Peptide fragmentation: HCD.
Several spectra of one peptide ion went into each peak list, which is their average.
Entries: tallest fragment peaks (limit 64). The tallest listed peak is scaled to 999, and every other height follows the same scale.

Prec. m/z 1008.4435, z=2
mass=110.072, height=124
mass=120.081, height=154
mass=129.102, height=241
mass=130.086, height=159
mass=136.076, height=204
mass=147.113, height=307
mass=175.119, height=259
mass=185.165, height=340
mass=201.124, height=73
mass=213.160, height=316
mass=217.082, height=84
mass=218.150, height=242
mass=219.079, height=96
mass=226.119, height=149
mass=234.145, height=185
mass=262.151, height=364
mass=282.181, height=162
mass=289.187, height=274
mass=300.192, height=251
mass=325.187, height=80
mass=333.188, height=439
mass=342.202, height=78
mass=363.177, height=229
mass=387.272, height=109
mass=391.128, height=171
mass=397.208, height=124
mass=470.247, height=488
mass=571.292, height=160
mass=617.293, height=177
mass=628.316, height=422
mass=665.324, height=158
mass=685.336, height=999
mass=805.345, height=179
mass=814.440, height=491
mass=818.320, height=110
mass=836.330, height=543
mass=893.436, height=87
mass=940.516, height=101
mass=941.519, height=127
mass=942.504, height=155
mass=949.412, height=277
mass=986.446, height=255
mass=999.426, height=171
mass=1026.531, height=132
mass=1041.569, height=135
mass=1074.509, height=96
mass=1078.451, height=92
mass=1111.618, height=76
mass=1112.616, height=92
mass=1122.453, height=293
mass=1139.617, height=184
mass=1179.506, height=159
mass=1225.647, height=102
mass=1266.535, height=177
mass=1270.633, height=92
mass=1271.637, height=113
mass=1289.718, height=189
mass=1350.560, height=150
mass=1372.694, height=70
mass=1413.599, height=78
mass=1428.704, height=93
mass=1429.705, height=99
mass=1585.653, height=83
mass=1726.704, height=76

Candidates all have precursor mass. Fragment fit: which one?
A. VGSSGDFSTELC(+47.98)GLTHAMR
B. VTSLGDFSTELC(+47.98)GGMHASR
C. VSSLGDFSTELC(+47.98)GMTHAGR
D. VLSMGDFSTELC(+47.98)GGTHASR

It is D, VLSMGDFSTELC(+47.98)GGTHASR.

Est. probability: 0.99
Labelled peaks: y1+ +R (175.119), y2+ +S (262.151), y3+ +A (333.188), y4+ +H (470.247), y5+ +T (571.292), y6+ +G (628.316), y7+ +G (685.336), y8+ +C(+47.98) (836.330), y9+ +L (949.412), y10+ +E (1078.451), y11+ +T (1179.506), y12+ +S (1266.535), y13+ +F (1413.599), y15+ +GD (1585.653), b2+ +VL (213.160), b3+ +S (300.192), y8-H2O+ (818.320), b3-H2O+ (282.181), a2+ (185.165), internal LS (201.124), internal SM (219.079), internal SMGD (391.128), immonium H (110.072), immonium F (120.081)